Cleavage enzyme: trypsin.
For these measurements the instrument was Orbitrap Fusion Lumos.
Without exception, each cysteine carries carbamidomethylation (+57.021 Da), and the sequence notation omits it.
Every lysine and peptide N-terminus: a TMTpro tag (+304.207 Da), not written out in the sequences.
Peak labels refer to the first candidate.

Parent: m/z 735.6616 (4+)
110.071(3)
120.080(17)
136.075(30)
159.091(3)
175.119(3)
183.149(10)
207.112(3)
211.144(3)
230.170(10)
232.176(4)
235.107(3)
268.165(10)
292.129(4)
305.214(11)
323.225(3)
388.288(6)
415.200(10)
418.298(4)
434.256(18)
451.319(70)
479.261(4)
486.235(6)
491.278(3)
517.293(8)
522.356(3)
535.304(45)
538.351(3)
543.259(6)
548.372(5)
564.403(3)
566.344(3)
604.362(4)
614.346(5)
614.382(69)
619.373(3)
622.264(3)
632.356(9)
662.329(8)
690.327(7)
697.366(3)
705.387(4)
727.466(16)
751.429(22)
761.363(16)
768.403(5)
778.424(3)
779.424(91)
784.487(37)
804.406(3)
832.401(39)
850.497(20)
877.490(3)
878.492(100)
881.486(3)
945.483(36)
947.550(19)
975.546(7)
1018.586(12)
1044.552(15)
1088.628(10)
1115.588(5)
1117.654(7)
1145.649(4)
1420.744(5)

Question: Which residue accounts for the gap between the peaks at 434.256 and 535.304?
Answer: The match is threonine (T): gap 101.048, residue mass 101.048.

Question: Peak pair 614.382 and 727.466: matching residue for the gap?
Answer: The gap equals 113.084 and corresponds to leucine or isoleucine (L/I), which has a residue mass of 113.084.

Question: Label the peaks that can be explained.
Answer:
451.32,y1
614.38,y2
727.47,y3
784.49,y4
947.55,y5
1018.59,y6
1117.65,y7
434.26,b1
535.30,b2
632.36,b3
779.42,b4
878.49,b5
975.55,b6
1088.63,b7
1145.65,b8
1420.74,b11
517.29,b2-18
614.35,b3-18
604.36,a3
751.43,a4
850.50,a5
183.15,PI-28 internal
207.11,AY-28 internal
211.14,PI internal
235.11,AY internal
268.17,PIG internal
292.13,AYG internal
415.20,PIGM(ox) internal
486.24,PIGM(ox)A internal
543.26,PIGM(ox)AG internal
120.08,imm F
136.08,imm Y
305.21,whole tag

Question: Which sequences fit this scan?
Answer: ETPFVPIGM(ox)AGFAAIVAYGLYK
Assignment confidence: almost certain
Runners-up: none found